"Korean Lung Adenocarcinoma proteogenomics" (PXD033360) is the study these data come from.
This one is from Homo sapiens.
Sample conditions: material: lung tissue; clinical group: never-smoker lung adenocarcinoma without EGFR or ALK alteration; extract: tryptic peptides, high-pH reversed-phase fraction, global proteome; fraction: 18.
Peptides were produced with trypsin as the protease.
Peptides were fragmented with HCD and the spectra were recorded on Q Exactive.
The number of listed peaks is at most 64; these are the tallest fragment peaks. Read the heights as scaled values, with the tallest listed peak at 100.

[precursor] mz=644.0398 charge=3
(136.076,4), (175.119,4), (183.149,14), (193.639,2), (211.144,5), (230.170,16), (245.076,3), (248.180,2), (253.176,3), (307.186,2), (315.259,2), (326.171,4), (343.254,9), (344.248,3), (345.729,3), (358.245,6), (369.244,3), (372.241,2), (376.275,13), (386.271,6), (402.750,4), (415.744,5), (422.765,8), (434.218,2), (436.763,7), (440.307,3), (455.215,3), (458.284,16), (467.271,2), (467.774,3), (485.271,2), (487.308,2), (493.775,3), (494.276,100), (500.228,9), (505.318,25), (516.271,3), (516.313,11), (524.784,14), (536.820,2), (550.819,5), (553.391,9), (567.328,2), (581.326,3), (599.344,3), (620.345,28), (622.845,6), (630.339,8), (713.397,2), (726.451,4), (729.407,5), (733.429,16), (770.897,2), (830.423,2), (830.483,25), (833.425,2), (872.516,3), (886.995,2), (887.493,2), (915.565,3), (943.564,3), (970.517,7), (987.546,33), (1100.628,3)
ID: [+229.1629]-RFPLEDIPLDEK[+229.1629]
Conf.: 99%
PTMs: a TMT 6/10/11-plex tag on the N-terminus and a TMT 6/10/11-plex tag on K12
Elemental formula: C83[13C]8H146N18[15N]2O25
Calculated monoisotopic mass: 1929.0977 Da
Error: -0.1 ppm
Bond coverage: 9 of 11
Protein: 1-acyl-sn-glycerol-3-phosphate acyltransferase gamma (AGPAT3, Q9NRZ7)
Residues: 257-268
Taxon: Homo sapiens
Measured neutral mass: 1929.098 Da
Order not shown by the fragments: F2-L4
Fragment matches: 183.149 internal-PL-CO; 193.639 b1++; 211.144 internal-PL; 230.170 tag ion; 245.076 internal-ED; 307.186 b3-NH3++; 326.171 internal-DIP; 372.241 b4++; 376.275 y1; 386.271 b1; 415.744 y5++; 436.763 b5++; 455.215 internal-PLED; 485.271 b6-H2O++; 487.308 y2-H2O; 494.276 b6++; 505.318 y2; 516.313 b2-NH3; 550.819 b7++; 599.344 b8++; 620.345 y3; 713.397 b10++; 726.451 b4-NH3; 733.429 y4; 830.483 y5; 872.516 b5; 943.564 y6; 970.517 b6-NH3; 987.546 b6; 1100.628 b7